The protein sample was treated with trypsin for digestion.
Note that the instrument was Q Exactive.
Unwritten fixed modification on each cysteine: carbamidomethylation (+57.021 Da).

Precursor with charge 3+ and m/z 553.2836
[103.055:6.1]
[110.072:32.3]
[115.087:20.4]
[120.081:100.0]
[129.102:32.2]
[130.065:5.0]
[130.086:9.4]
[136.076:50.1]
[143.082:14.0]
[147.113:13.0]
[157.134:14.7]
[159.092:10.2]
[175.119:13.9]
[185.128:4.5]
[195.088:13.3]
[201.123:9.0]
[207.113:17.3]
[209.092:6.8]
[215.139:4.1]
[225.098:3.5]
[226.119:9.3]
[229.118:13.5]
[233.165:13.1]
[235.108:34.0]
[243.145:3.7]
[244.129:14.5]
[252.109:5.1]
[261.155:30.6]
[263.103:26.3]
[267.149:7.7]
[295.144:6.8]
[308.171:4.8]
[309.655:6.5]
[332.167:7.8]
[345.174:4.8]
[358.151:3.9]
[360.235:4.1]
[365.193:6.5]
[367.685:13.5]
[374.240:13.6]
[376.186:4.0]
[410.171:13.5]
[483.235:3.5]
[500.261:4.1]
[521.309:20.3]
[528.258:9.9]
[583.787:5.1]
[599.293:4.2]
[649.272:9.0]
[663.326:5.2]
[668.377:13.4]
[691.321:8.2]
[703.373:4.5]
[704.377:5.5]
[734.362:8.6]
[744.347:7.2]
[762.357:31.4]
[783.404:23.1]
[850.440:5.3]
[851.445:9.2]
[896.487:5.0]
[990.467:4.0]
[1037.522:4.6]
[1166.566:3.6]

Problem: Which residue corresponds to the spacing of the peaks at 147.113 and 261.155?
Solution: Spacing 114.042 -> asparagine (N), residue mass 114.043.

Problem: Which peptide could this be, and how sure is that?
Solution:
  LGHGYYAIDFFLNK | 99%

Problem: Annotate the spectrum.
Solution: 110.072 [imm(H)] | 120.081 [imm(F)] | 129.102 [y1-H2O] | 130.086 [y1-NH3] | 136.076 [imm(Y)] | 147.113 [y1] | 157.134 [internal AI-CO] | 185.128 [internal AI] | 195.088 [internal GH] | 201.123 [internal ID-CO] | 207.113 [internal YA-CO] | 229.118 [internal ID] | 235.108 [internal YA] | 243.145 [y2-H2O] | 244.129 [y2-NH3] | 252.109 [internal GHG] | 261.155 [y2] | 263.103 [internal DF] | 267.149 [internal FF-CO] | 295.144 [internal FF] | 308.171 [b3] | 358.151 [internal HGY] | 365.193 [b4] | 374.240 [y3] | 376.186 [internal IDF] | 410.171 [internal DFF] | 500.261 [a5] | 521.309 [y4] | 528.258 [b5] | 663.326 [a6] | 668.377 [y5] | 691.321 [b6] | 734.362 [a7] | 744.347 [b7-H2O] | 762.357 [b7] | 783.404 [y6] | 896.487 [y7] | 990.467 [b9]

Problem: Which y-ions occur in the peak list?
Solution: y1, y2, y3, y4, y5, y6 and y7.